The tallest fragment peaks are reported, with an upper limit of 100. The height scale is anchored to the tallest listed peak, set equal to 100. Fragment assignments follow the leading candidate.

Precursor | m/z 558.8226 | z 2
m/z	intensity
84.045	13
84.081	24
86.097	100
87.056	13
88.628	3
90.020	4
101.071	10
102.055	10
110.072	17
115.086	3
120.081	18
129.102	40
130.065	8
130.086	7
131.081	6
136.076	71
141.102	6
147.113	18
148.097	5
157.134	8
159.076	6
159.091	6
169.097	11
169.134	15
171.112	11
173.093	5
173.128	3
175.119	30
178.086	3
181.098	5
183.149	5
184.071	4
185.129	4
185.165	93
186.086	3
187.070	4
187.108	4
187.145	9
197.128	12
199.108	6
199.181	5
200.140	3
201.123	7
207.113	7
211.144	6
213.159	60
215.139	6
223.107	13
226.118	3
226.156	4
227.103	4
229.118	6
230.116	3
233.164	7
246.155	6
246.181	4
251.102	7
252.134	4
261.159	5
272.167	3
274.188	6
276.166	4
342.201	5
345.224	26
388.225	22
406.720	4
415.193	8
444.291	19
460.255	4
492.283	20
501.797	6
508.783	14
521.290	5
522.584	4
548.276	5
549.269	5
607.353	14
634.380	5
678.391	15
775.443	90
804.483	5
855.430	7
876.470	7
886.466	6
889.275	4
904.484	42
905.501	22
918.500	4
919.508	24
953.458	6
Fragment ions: 175.119 y1, 274.188 y2, 345.224 y3, 444.291 y4, 607.353 y5, 678.391 y6, 775.443 y7, 388.225 y7^2, 904.484 y8, 213.159 b2, 342.201 b3, 492.283 b5-H2O, 185.165 a2, 141.102 int(PA-CO), 169.097 int(PA), 171.112 int(VA), 199.108 int(EP-CO), 201.123 int(VE-CO), 227.103 int(EP), 229.118 int(VE), 84.045 imm(E-H2O), 86.097 imm(L/I), 102.055 imm(E), 136.076 imm(Y)
Best hit: LVEPAYVAVR (very high)
Mods: none
Elemental formula: C52H85N13O14
Error: -2.9 ppm
Intensity explained: 58%
Bond coverage: 8 of 9
Neutral mass: 1115.631 Da
Residues the ladder does not order: L1-V2

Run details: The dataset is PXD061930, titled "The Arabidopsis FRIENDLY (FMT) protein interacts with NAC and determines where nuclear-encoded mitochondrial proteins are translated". Organism of origin: Arabidopsis thaliana. Sample details: material: seedlings; time: 8 days growth, 6 h biotin labelling; medium: liquid medium; extract: streptavidin-purified biotinylated proteins, on-bead trypsin digest. The proteins had been digested by trypsin. Which instrument? Q Exactive Plus.